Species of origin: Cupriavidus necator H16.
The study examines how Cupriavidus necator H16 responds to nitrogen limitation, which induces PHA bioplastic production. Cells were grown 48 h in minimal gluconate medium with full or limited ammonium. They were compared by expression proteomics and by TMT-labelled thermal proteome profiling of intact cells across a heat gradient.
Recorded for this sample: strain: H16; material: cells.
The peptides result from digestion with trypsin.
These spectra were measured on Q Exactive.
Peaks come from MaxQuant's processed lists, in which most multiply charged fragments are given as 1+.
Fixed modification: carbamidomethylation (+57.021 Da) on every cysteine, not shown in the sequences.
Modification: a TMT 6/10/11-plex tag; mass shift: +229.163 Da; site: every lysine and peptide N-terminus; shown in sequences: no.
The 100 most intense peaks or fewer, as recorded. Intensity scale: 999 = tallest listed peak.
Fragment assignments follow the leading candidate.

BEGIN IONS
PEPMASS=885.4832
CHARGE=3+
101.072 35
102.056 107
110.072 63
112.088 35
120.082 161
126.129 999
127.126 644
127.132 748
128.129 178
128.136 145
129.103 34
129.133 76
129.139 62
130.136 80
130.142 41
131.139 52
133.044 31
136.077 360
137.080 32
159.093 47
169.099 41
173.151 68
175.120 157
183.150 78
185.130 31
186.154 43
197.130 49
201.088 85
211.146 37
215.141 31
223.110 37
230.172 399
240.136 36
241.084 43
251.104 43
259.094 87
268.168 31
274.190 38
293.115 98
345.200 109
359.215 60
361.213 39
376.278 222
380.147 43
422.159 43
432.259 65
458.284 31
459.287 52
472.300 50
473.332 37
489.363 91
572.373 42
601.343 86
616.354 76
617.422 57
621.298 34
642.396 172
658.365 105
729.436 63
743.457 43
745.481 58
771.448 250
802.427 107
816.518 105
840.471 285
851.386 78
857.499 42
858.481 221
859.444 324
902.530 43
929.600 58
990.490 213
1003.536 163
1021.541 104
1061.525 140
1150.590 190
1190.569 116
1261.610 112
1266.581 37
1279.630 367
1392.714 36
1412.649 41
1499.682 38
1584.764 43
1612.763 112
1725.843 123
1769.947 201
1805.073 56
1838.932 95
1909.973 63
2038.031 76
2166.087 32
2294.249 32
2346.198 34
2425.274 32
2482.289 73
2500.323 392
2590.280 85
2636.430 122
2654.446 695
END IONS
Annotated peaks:
ion	m/z
reporter ion	126.129
reporter ion	127.132
precursor	2654.446
reporter ion	127.126
cleaved tag	230.172
y1	376.278
reporter ion	128.129
Imm-F	120.082
reporter ion	128.136
b12	1725.843
b11	1612.763
Imm-E	102.056
y5	816.518
b13	1838.932
y2	489.363
reporter ion	130.136
b5	851.386
b15	2038.031
reporter ion	129.133
b14	1909.973
reporter ion	129.139
y4	745.481
y6	929.600
y3	617.422
reporter ion	131.139
a11	1584.764
y13(2+)	902.530
b9	1412.649
reporter ion	130.142
b1	361.213
b10	1499.682
b8-17	1266.581
Imm-R-17	112.088
Imm-Q	101.072
b3	621.298
y17	2294.249
b16	2166.087
Peptide call: MMETEFREESLLIAQQLK
Match probability: 99%
Modified residues: only the fixed ones
Chemical formula: C111[13C]8H198N26[15N]2O35S2
Monoisotopic mass: 2653.4225 Da
Backbone bonds with an ion: 12 of 17
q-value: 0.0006
Taxon: Cupriavidus necator